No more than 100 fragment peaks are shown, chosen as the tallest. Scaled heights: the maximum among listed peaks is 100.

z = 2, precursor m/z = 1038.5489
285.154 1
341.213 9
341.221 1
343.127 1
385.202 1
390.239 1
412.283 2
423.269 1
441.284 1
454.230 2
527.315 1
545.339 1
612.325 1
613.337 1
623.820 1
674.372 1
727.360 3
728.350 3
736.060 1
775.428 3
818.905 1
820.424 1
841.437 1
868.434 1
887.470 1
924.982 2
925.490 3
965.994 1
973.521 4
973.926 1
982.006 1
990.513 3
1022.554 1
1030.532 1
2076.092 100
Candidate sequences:
#1 VQLVGDDLFVTNTERLEK, probability 0.90
Precursor error: -3.2 ppm | Backbone bonds with an ion: 9 of 17 | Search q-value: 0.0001 | Measured neutral mass: 2075.083 Da
Peaks accounted for:
* 545.339 = y4
* 674.372 = y5 +E
* 775.428 = y6 +T
* 990.513 = y8 +TN
* 818.905 = y14++
* 868.434 = y15++ +V
* 924.982 = y16++ +L
* 341.221 = b3 +VQL
* 612.325 = b6 +VGD
* 727.360 = b7 +D
* 2076.092 = precursor
* 925.490 = y16++ isotope

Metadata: enzyme=trypsin.